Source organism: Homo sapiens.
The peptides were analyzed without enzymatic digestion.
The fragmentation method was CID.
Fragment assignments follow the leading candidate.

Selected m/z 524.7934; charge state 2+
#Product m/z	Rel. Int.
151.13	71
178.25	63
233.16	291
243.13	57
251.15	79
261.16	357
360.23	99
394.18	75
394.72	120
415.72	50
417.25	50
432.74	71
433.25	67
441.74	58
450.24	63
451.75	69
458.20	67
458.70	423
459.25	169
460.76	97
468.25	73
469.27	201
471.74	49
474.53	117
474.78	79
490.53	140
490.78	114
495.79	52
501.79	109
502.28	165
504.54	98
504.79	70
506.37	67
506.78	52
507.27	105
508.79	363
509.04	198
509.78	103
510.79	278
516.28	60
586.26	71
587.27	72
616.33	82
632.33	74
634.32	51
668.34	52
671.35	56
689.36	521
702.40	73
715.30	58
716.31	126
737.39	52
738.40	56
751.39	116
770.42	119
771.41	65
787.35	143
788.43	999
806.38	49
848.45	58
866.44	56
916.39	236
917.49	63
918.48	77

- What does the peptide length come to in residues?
  It has 9 residues.

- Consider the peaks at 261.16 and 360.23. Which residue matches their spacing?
  Between the peaks lies a gap of 99.07, matching valine (V), for which the residue mass is 99.07.

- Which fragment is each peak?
  - y5+, 632.33
- y6+, 689.36
- y7+, 788.43
- y7++, 394.72
- y8++, 468.25
- b2+, 261.16
- b3+, 360.23
- b4+, 417.25
- b8+, 917.49
- b8++, 459.25
- y6-H2O+, 671.35
- y7-H2O+, 770.42
- y7-NH3+, 771.41
- b8-H2O++, 450.24
- a2+, 233.16
- prec-NH3++, 516.28

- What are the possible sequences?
  IFVGTRENI (confidence 99%)